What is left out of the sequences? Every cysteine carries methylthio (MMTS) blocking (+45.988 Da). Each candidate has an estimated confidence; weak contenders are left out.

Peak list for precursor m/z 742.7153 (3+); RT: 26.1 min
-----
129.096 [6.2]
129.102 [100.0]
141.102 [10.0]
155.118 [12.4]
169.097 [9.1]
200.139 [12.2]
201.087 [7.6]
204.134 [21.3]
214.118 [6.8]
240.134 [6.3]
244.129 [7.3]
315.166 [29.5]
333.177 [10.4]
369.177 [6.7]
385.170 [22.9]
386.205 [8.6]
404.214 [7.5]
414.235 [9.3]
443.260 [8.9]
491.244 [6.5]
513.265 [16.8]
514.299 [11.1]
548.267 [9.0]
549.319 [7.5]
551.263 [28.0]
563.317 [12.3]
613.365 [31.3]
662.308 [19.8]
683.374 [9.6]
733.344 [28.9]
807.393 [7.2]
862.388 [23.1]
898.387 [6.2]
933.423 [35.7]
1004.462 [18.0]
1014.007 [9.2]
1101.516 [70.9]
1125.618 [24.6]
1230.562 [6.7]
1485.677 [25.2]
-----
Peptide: KATAAAVKPSAEPAAEANGSAEGK, probability 99%
Modified residues: none
Formula: C93H156N28O35
Precursor mass error: -2.1 ppm
Bonds covered: 17 of 23
From protein: Clu domain-containing protein (Mp_6g08800, A0AAF6BQ08)
Taxon: Marchantia polymorpha
Observed mass: 2225.124 Da
Labelled peaks:
-----
129.096 [6.2] [none]
129.102 [100.0] [y1-18]
141.102 [10.0] [PA-28 internal]
155.118 [12.4] [none]
169.097 [9.1] [PA internal]
200.139 [12.2] [b2]
201.087 [7.6] [AE internal]
204.134 [21.3] [y2]
214.118 [6.8] [AAA internal]
240.134 [6.3] [PAA internal]
244.129 [7.3] [ATA internal]
315.166 [29.5] [y3-18]
333.177 [10.4] [y3]
369.177 [6.7] [AEPA internal]
385.170 [22.9] [PSAE internal]
386.205 [8.6] [y4-18]
404.214 [7.5] [y4]
414.235 [9.3] [none]
443.260 [8.9] [b5]
491.244 [6.5] [y5]
513.265 [16.8] [none]
514.299 [11.1] [b6]
548.267 [9.0] [y6]
549.319 [7.5] [none]
551.263 [28.0] [y12(2+)]
563.317 [12.3] [b12(2+)]
613.365 [31.3] [b7]
662.308 [19.8] [y7]
683.374 [9.6] [none]
733.344 [28.9] [y8]
807.393 [7.2] [y17(2+)]
862.388 [23.1] [y9]
898.387 [6.2] [none]
933.423 [35.7] [y10]
1004.462 [18.0] [y11]
1014.007 [9.2] [y22(2+)]
1101.516 [70.9] [y12]
1125.618 [24.6] [b12]
1230.562 [6.7] [y13]
1485.677 [25.2] [y16]
-----

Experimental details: Sampled organism(s): Marchantia polymorpha. Proteolytic enzyme: trypsin. The fragmentation method was HCD, and the measurements were made on Orbitrap Exploris 480.